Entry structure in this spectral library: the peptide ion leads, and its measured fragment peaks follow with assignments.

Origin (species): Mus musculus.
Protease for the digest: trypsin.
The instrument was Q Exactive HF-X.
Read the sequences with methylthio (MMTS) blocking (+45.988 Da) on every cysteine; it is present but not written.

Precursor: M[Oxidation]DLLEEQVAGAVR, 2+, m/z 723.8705
101.07; 16 <immonium Q>
105.74; 17
120.08; 44
144.89; 15
155.08; 17
172.27; 14
175.12; 41 <y1>
187.14; 19
207.79; 15
219.06; 31
221.06; 20
255.78; 14
260.95; 14
263.07; 63 <b2>
274.19; 21 <y2>
312.16; 22 <b3-CH4SO>
333.19; 16
348.16; 20 <a3>
376.15; 100 <b3>
402.25; 33 <y4>
437.22; 18
473.28; 40 <y5>
507.48; 15
572.35; 23 <y6>
648.81; 22
829.45; 67 <y8>
940.48; 19 <y9-H2O>
958.50; 98 <y9>
1071.58; 64 <y10>
1171.54; 18
1199.56; 27
Match probability: 0.99